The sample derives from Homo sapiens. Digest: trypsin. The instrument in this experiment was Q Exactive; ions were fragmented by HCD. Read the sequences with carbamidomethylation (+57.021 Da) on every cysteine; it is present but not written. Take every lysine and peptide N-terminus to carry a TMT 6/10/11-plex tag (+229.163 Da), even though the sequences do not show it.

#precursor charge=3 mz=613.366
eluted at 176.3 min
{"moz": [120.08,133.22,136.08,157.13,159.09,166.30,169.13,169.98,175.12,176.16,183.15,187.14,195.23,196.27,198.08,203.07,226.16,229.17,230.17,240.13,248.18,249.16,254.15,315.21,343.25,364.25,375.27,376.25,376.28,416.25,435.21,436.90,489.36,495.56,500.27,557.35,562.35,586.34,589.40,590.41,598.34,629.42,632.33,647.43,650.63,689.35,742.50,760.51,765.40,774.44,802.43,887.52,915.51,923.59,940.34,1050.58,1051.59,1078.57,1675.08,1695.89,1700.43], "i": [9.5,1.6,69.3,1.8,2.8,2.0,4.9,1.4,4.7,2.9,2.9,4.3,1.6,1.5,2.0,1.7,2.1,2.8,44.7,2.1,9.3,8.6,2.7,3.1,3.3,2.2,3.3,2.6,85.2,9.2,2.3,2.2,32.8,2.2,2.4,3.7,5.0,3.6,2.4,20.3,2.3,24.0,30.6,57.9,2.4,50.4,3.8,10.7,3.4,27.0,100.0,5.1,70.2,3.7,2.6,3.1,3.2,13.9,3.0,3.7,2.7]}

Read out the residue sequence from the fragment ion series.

Converting the precursor at m/z 613.366 (3+) to neutral mass gives 1837.076 Da.

In the y series, reading runs from the C-terminus and begins at water plus a proton (19.018):
y1 376.28: +357.26 = K(+229.16)
y2 489.36: +113.08 = L/I
y3 590.41: +101.05 = T
y4 647.43: +57.02 = G
y5 760.51: +113.08 = L/I
MH+ exceeds the last y ion by 1077.57, corresponding to a gap (residues unknown)

Starting from a proton (1.007), the b series reads from the N-terminus:
b1 416.25: +415.24 = W with the terminal +229.16
b3 632.33: +216.08 = possibly D + T, or E + S (order not shown)
b4 689.35: +57.02 = G
b5 802.43: +113.08 = L/I
b6 915.51: +113.08 = L/I
b7 1078.57: +163.06 = Y

From these steps alone: W[216.08 Da]GLLYLGTLK. Read L as L or I.

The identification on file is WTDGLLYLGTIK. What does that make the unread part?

TD weighs 216.075, for the gap of 216.08.
Whole peptide: calculated 1837.076 Da, measured 1837.076.

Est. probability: 99%
Peak labels:
376.28 y1+
489.36 y2+
590.41 y3+
647.43 y4+
760.51 y5+
416.25 b1+
632.33 b3+
689.35 b4+
802.43 b5+
915.51 b6+
1078.57 b7+
629.42 y4-H2O+
315.21 y4-H2O++
742.50 y5-H2O+
774.44 a5+
887.52 a6+
1050.58 a7+
136.08 imm Y
159.09 imm W
230.17 cleaved tag
1051.59 a7+ 13C